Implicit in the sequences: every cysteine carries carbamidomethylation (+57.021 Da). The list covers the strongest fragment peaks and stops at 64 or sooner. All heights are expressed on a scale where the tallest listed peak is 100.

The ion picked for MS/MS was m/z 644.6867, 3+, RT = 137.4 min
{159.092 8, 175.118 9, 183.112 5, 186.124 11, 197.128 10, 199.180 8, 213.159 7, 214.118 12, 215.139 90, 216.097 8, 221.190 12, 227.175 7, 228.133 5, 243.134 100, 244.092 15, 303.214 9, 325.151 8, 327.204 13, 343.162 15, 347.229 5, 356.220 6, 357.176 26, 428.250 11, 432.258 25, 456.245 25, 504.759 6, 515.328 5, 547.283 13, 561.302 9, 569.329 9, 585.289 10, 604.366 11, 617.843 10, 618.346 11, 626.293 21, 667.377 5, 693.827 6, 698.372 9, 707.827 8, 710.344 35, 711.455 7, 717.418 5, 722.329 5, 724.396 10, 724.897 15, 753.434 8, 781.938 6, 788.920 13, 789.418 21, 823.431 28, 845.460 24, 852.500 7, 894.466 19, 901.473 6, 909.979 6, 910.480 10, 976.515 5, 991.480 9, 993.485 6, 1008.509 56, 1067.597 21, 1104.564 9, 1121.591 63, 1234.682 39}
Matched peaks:
| m/z | ion |
|---|---|
| 303.214 | y2+ +RK |
| 432.258 | y3+ +E |
| 547.283 | y4+ +D |
| 710.344 | y5+ +Y |
| 823.431 | y6+ +L |
| 894.466 | y7+ +A |
| 1008.509 | y8+ +N |
| 504.759 | y8++ |
| 1121.591 | y9+ +L |
| 561.302 | y9++ |
| 1234.682 | y10+ +I |
| 617.843 | y10++ |
| 667.377 | y11++ +V |
| 724.396 | y12++ +N |
| 788.920 | y13++ +E |
| 845.460 | y14++ +I |
| 909.979 | y15++ +E |
| 243.134 | b2+ +LE |
| 356.220 | b3+ +I |
| 698.372 | b6+ +ENV |
| 991.480 | y8-NH3+ |
| 1104.564 | y9-NH3+ |
| 901.473 | y15-NH3++ |
| 215.139 | a2+ |
| 186.124 | internal NV-CO |
| 199.180 | internal IL-CO |
| 213.159 | internal VI |
| 214.118 | internal NV |
| 216.097 | internal EN-CO |
| 227.175 | internal IL |
| 228.133 | internal LN |
| 244.092 | internal EN |
| 325.151 | internal ENV-H2O |
| 327.204 | internal NVI |
| 343.162 | internal ENV |
| 357.176 | internal IEN |
| 456.245 | internal IENV |
| 618.346 | y10++ M+1 |
| 724.897 | y12++ M+1 |
| 789.418 | y13++ M+1 |
| 910.480 | y15++ M+1 |
Proposed sequence: LEIENVILNALYDERK (confidence 99%)
PTMs: none; Cleavages seen: 14 of 15; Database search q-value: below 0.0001; Source protein: Mannose-1-phosphate guanyltransferase (mpg, O66933); Neutral mass: 1931.038 Da

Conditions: Source species: Aquifex aeolicus. The sample: strain: VF5; material: cells; medium: SME mineral medium with H2/CO2 and thiosulfate; time: late exponential phase; extract: soluble fraction. For digestion, trypsin was used. Tandem mass spectra were obtained on Q Exactive by means of HCD fragmentation.